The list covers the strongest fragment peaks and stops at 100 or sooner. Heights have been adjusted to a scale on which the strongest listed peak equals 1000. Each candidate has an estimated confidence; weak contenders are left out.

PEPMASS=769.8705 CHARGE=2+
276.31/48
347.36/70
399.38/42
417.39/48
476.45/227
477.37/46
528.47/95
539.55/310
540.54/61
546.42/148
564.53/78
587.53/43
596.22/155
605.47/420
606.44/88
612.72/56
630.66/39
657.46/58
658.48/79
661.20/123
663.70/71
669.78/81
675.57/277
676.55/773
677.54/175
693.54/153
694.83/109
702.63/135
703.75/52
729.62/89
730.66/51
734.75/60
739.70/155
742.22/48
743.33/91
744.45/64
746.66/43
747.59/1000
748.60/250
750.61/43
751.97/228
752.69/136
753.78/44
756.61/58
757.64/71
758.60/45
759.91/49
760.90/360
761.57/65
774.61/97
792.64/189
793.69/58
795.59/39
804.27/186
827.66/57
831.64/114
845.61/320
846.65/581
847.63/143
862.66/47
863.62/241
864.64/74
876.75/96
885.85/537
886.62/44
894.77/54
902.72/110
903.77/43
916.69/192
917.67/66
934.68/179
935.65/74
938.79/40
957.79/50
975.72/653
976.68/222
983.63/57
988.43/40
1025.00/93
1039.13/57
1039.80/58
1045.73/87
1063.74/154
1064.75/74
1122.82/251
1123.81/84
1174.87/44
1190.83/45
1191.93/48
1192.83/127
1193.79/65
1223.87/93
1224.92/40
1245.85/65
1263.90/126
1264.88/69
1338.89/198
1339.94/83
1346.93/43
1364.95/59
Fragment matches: y2 at 276.31, y3 at 347.36, y4 at 476.45, y5 at 605.47, y6 at 676.55, y7 at 747.59, y8 at 846.65, y9 at 975.72, y10 at 1122.82, y11 at 1223.87, y12 at 1338.89, b4 at 417.39, b5 at 564.53, b6 at 693.54, b7 at 792.64, b8 at 863.62, b9 at 934.68, b10 at 1063.74, b11 at 1192.83, b12 at 1263.90, b13 at 1364.95, y5-18 at 587.53, y6-18 at 658.48, y12-18^2 at 661.20, b4-18 at 399.38, b5-18 at 546.42, b6-18 at 675.57, b7-18 at 774.61, b8-18 at 845.61, b9-18 at 916.69, b10-18 at 1045.73, b12-18 at 1245.85, precursor-18^2 at 760.90, y4+i at 477.37, y5+i at 606.44, y6+i at 677.54, y7+i at 748.60, b7+i at 793.69, y8+i at 847.63, b8+i at 864.64, b9-18+i at 917.67, b9+i at 935.65, y9+i at 976.68, b10+i at 1064.75, y10+i at 1123.81, b11+i at 1193.79, y11+i at 1224.92, b12+i at 1264.88, y12+i at 1339.94
What it could be: {"SIDTFEVAAEEATR": 0.99}
Molecular formula: C65H103N17O26
Precursor mass error: +0.3 ppm
Explained intensity: 67%
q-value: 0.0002
Neutral mass: 1537.726 Da
Residues whose order the peaks leave open: S1-I2

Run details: Species: Selaginella moellendorffii. Recorded for this sample: run type: fraction series; material: green tissue; extract: native protein extract, size exclusion chromatography; fraction: SEC fraction 23. The peptides come from proteins digested with trypsin. Which instrument? Orbitrap Fusion Lumos. Low-resolution MS/MS; allow 0.5 m/z on fragment masses.